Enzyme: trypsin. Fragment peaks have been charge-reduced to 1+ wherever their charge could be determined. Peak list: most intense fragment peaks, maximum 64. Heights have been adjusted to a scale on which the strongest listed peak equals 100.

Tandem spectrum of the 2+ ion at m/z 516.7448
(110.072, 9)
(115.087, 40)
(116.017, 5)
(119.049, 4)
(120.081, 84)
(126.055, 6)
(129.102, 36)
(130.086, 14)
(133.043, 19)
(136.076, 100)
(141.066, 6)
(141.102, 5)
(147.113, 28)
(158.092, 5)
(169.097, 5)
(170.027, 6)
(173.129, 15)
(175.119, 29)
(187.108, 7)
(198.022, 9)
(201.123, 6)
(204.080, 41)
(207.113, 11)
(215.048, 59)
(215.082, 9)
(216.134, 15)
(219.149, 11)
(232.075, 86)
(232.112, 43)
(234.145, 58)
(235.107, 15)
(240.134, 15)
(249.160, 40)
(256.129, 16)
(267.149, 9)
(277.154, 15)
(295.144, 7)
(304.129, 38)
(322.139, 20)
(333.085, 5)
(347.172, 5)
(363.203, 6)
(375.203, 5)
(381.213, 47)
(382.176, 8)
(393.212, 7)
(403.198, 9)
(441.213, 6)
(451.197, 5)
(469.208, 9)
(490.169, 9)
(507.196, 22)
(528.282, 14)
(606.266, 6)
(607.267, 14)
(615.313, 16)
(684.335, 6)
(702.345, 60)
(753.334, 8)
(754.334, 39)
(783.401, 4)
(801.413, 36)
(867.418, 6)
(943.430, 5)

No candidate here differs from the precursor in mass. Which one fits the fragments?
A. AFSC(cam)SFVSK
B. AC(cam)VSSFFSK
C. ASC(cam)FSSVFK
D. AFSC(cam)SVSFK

The answer is B. Number of matched b and y ions: 2 for A, 8 for B, 1 for C and 2 for D.

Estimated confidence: firm
Peak labels: 120.08 is F immonium, 129.10 is y1-H2O, 130.09 is y1-NH3, 133.04 is C(cam) immonium, 147.11 is y1, 169.10 is int VS-H2O, 187.11 is int VS, 204.08 is a2, 207.11 is int SF-CO, 216.13 is y2-H2O, 232.08 is b2, 234.15 is y2, 235.11 is int SF, 256.13 is y4-NH3++, 267.15 is int FF-CO, 295.14 is int FF, 304.13 is int SSF-H2O, 322.14 is int SSF, 363.20 is y3-H2O, 381.21 is y3, 382.18 is int SFF, 469.21 is int SSFF, 528.28 is y4, 615.31 is y5, 684.34 is y6-H2O, 702.35 is y6, 783.40 is y7-H2O, 801.41 is y7, 943.43 is y8-H2O